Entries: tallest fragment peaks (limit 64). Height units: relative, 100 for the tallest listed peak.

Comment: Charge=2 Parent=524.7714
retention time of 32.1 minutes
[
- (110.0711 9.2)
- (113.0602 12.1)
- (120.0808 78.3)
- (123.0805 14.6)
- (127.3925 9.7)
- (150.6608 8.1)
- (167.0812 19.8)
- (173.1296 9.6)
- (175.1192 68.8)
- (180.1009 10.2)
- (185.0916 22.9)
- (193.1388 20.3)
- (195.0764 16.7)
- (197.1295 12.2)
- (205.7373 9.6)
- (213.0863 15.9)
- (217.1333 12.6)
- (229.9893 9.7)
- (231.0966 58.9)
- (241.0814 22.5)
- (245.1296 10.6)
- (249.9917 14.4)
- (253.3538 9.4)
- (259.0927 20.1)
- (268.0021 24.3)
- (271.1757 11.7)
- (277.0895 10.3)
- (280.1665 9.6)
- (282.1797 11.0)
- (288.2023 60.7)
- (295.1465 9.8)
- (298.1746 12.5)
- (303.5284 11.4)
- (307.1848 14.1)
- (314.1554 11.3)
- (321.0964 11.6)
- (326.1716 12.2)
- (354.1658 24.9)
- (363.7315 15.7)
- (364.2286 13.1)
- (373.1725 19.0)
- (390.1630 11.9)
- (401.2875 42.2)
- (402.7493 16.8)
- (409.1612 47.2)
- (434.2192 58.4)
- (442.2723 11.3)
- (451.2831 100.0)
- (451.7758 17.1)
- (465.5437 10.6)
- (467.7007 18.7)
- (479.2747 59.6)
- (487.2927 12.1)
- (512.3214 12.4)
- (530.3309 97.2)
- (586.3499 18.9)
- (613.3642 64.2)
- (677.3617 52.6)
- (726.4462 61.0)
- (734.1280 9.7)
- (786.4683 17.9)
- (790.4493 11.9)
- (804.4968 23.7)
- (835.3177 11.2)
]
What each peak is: 175.1192 is y1, 288.2023 is y2, 401.2875 is y3, 530.3309 is y4, 677.3617 is y5, 790.4493 is y6, 259.0927 is b2, 271.1757 is y2-NH3, 512.3214 is y4-H2O, 613.3642 is y5-CH4SO, 726.4462 is y6-CH4SO, 241.0814 is b2-H2O, 354.1658 is b3-H2O, 231.0966 is a2
Top hit: EELM(+15.99)EILR, 99%
Molecular formula: C44H77N11O16S
Theoretical neutral mass: 1047.5270 Da
Error: +1.1 ppm
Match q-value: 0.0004
Taxon: Pyrococcus furiosus
Measured neutral mass: 1047.528 Da
Order not fixed by the main ion series: none

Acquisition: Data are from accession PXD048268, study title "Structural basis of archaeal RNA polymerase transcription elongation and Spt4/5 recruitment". The sample analysed here came from Pyrococcus furiosus. The sample: strain: HisOnly; material: His-tag affinity eluate from cell lysate; genotype: plasmid expressing 6xHis-tag only; treatment: pulldown bait: His-tag only (control); time: 12 hours growth; medium: half-strength SME with yeast extract, peptone, pyruvate; setting: 95 °C, anaerobic. The digesting enzyme was trypsin. Run on Q Exactive HF.